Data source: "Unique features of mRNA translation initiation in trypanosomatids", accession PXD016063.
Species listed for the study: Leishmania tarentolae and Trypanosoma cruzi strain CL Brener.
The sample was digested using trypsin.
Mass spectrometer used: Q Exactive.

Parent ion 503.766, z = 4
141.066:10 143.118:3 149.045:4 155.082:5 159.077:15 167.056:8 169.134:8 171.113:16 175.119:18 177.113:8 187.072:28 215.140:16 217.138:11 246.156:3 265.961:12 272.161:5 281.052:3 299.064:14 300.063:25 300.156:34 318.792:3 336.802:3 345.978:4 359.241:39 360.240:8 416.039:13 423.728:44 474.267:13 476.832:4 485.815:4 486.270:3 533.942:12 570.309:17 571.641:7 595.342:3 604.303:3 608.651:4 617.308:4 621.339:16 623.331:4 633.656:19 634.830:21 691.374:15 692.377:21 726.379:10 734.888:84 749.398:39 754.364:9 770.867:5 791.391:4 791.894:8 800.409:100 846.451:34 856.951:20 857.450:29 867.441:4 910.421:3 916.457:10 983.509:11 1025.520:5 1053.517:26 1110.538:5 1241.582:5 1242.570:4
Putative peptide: IGEIMSIERHPGAFDIAR - confident, 99%
PTMs: none
Formula: C88H142N26O26S
Theoretical neutral mass: 2011.0309 Da
Explained intensity: 72%
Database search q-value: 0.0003
Source protein: 40S ribosomal protein S4 (Tc00.1047053509683.117, Q4D5P4)
Species: Trypanosoma cruzi
Order not fixed by the main ion series: none
Peaks accounted for:
y1 175.119
y2 246.156
y3 359.241
y4 474.267
y5 621.339
y6 692.377
y7 749.398
y8 846.451
y8++ 423.728
y9 983.509
y10++ 570.309
y11++ 634.830
y12++ 691.374
y13++ 734.888
y14++ 800.409
y14+++ 533.942
y15++ 856.951
y15+++ 571.641
y17+++ 633.656
b2 171.113
b3 300.156
y14-NH3++ 791.894
b11-H2O++ 623.331
a2 143.118
a3 272.161
internal PG 155.082
internal GE-CO 159.077
internal GE 187.072
internal SIER 486.270
y15++ M+1 857.450